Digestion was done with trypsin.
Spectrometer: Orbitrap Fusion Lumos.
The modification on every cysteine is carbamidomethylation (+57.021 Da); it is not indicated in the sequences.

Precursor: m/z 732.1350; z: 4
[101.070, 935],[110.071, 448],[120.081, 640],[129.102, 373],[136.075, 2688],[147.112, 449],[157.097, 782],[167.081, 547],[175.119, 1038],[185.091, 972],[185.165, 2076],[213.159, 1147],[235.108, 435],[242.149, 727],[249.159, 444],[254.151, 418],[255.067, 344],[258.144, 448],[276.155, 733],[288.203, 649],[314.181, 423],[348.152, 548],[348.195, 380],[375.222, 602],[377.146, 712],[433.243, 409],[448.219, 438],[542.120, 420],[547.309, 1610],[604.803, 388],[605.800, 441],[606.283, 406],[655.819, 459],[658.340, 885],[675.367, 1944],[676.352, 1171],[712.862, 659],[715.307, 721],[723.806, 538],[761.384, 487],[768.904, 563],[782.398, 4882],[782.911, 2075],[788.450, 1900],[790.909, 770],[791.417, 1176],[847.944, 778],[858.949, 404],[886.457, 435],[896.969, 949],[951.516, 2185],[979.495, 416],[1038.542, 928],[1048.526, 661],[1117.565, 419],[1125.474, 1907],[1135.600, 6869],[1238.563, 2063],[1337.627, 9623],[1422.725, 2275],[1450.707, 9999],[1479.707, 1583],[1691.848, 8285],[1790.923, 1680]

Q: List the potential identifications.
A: LVSFLMDHHQEILQVPSYLQTAVEK, probability 0.99

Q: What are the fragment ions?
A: 101.070 immonium Q, 110.071 immonium H, 120.081 immonium F, 129.102 y1-H2O, 136.075 immonium Y, 147.112 y1, 157.097 internal-PS-CO, 167.081 internal-PS-H2O, 185.091 internal-PS, 185.165 a2, 213.159 b2, 235.108 internal-SF, 242.149 internal-LQ, 258.144 y2-H2O, 276.155 y2, 348.152 internal-PSY, 375.222 y3, 547.309 y5, 604.803 b10++, 658.340 y6-NH3, 675.367 y6, 782.398 b13++, 788.450 y7, 951.516 y8, 979.495 b17-NH3++, 1038.542 y9, 1117.565 b19-NH3++, 1135.600 y10, 1337.627 b11, 1422.725 a12, 1450.707 b12, 1691.848 b14, 1790.923 b15

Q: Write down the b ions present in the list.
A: b2, b10, b11, b12, b13, b14 and b15.

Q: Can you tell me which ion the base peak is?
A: Peak m/z 1450.707 -> b12: the first 12 residues (LVSFLMDHHQEI), charge 1+.

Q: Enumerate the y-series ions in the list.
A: y1, y2, y3, y5, y6, y7, y8, y9 and y10.